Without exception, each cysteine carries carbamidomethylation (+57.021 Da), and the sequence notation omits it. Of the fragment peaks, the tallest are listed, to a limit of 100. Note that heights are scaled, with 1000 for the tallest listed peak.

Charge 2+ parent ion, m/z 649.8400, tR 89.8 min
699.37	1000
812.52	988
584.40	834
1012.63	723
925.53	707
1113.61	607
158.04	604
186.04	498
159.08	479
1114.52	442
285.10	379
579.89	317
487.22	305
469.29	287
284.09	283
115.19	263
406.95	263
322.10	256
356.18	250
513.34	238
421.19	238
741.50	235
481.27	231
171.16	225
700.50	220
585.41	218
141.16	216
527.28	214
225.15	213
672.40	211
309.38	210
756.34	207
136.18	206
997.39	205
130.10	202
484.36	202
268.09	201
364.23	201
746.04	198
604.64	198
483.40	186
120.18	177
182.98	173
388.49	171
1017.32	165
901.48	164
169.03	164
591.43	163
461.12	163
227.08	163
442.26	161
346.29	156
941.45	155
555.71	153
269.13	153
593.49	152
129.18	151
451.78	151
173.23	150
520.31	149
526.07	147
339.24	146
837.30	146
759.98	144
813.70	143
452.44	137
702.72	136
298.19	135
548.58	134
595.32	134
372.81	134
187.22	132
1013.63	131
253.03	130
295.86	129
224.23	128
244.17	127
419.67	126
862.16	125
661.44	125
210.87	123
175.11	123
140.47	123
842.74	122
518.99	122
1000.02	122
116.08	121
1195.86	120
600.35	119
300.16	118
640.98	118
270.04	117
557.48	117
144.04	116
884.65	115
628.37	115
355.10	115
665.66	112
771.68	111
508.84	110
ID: NATSLLDYVFR
Confidence in the match: 99%
Calculated mass: 1297.6667 Da; Precursor error: -0.9 ppm; Share of listed intensity explained: 44%; Bond coverage: 9 of 10; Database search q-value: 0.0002; Residues the ladder does not order: N1-A2
Matched peaks: y1 (175.11) | y2 (322.10) | y3 (421.19) | y4 (584.40) | y5 (699.37) | y6 (812.52) | y6^2 (406.95) | y7 (925.53) | y8 (1012.63) | y9 (1113.61) | y9^2 (557.48) | b2 (186.04) | b5 (487.22) | b6 (600.35) | b2-17 (169.03) | b4-18 (356.18) | b5-18 (469.29) | a2 (158.04) | parent-18^2 (640.98) | immonium F (120.18) | immonium Y (136.18) | y4+i (585.41) | y5+i (700.50) | y6+i (813.70) | y8+i (1013.63) | y9+i (1114.52)

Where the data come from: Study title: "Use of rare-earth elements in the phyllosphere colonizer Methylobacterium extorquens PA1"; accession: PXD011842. Organism: Methylorubrum extorquens PA1. Sample details: strain: PA1; material: bacterial cells. The enzyme used for digestion was trypsin. Which instrument and fragmentation? Orbitrap Fusion and HCD. Fragment masses are of low resolution, good to about 0.5 m/z.